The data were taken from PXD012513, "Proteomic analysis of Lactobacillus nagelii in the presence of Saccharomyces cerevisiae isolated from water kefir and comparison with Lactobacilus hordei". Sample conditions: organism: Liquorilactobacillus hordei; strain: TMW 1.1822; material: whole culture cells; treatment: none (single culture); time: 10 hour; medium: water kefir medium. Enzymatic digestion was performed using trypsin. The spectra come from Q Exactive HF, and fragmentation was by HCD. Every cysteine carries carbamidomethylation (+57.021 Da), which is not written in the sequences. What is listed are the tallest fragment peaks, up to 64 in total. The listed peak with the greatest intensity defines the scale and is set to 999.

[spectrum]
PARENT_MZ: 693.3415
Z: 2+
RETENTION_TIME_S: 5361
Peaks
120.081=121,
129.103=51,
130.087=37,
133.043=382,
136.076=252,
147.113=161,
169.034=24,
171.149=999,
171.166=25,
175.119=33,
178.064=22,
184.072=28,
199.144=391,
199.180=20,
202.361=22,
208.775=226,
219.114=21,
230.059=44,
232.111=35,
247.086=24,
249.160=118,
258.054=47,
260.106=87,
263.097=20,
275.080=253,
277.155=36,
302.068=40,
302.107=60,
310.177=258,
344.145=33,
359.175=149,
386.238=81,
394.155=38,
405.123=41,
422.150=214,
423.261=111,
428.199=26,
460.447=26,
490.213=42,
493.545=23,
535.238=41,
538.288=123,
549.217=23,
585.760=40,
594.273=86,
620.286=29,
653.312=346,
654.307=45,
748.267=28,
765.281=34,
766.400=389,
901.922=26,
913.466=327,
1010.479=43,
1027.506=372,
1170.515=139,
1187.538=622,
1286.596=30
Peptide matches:
* VVCNFIDDIYK - firm
PTMs: only the fixed ones
Elemental formula: C63H96N14O19S
Theoretical neutral mass: 1384.6697 Da
Error: -0.9 ppm
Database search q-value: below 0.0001
Organism: Liquorilactobacillus hordei
Precursor neutral mass: 1384.668 Da
Stretches of unproven order: none
Assigned peaks: imm. F at 120.08; y1-H2O at 129.10; y1-NH3 at 130.09; imm. C(cam) at 133.04; imm. Y at 136.08; y1 at 147.11; a2 at 171.15; b2 at 199.14; VC-CO internal at 232.11; CN-CO internal at 247.09; IY-CO internal at 249.16; VC internal at 260.11; CN internal at 275.08; IY internal at 277.16; y2 at 310.18; IDD internal at 344.15; b3 at 359.18; CNF internal at 422.15; y3 at 423.26; y4 at 538.29; y9-NH3++ at 585.76; y9++ at 594.27; b5 at 620.29; y5 at 653.31; y6 at 766.40; y7 at 913.47; y8-NH3 at 1010.48; y8 at 1027.51; y9-NH3 at 1170.52; y9 at 1187.54; y10 at 1286.60